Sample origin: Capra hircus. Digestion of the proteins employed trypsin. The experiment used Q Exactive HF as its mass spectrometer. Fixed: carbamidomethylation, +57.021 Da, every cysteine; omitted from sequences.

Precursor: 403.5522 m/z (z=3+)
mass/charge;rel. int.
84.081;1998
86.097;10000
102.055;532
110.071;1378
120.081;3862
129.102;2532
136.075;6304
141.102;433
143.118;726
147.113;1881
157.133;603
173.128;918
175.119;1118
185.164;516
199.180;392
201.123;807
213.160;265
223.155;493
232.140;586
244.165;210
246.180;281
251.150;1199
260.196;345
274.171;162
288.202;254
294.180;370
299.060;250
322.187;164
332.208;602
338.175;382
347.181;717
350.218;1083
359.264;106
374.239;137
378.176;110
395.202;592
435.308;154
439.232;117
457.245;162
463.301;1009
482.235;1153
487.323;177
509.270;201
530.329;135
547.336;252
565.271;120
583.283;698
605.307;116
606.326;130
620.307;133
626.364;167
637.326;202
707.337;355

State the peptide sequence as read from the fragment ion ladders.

Converting the precursor at m/z 403.5522 (3+) to neutral mass gives 1207.635 Da.

y-ion series, C-terminus onward, starting at 19.018 (water plus a proton):
y1 175.119: +156.101 = R
y2 232.140: +57.021 = G
y3 395.202: +163.062 = Y
y4 482.235: +87.033 = S
y5 583.283: +101.048 = T
Interval from the last y ion to the full peptide (MH+): 625.36 = unidentified residues

b ladder, read from the N-terminal end, beginning with a proton (1.007):
b2 251.150: +250.143 = tentatively H + L/I, order unknown
b3 350.218: +99.068 = V
b4 463.301: +113.083 = L/I
b5 626.364: +163.063 = Y

Result: (250.143 Da)VLYTSYGR, incomplete where a mass is shown. L is written for L/I.

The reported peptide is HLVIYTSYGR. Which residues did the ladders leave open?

Gap 250.143 -> HL (250.143)
Its calculated mass is 1207.635 Da, and the precursor gives 1207.635.

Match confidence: 99%
Ions assigned:
m/z 175.12: y1
m/z 232.14: y2
m/z 395.20: y3
m/z 482.24: y4
m/z 583.28: y5
m/z 251.15: b2
m/z 350.22: b3
m/z 463.30: b4
m/z 626.36: b5
m/z 378.18: y3-NH3
m/z 565.27: y5-H2O
m/z 332.21: b3-H2O
m/z 223.16: a2
m/z 435.31: a4
m/z 185.16: internal-LV-CO
m/z 213.16: internal-LV
m/z 86.10: Imm-L/I
m/z 110.07: Imm-H
m/z 136.08: Imm-Y